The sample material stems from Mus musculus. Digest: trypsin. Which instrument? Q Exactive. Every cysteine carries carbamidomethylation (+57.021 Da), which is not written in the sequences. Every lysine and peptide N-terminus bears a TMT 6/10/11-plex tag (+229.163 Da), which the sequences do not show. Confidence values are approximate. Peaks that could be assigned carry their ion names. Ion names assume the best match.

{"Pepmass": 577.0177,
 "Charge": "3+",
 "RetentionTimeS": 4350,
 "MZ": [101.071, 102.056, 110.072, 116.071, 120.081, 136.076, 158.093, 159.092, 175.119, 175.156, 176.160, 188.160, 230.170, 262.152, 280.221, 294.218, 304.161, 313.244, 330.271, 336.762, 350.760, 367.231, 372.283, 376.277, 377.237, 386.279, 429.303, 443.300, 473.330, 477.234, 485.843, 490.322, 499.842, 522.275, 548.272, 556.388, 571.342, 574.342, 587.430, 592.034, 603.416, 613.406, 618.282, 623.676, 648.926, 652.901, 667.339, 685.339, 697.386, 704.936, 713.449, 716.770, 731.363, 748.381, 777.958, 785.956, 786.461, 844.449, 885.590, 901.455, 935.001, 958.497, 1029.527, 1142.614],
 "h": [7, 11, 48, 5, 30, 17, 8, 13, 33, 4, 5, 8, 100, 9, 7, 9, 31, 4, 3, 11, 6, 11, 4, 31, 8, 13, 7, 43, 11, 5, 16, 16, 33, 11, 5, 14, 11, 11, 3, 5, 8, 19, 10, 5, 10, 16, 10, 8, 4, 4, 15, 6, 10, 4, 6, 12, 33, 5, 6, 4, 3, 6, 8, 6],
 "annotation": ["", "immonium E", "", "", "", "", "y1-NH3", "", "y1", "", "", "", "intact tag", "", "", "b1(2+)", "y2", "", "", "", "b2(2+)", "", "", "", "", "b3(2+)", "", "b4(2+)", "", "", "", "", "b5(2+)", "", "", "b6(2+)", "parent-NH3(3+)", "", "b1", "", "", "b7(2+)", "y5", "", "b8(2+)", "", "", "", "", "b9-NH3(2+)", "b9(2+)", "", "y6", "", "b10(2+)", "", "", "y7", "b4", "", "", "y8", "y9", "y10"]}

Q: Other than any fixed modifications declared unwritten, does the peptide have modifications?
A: Nope.

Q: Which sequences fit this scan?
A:
#1 KLANLINAEER - 0.99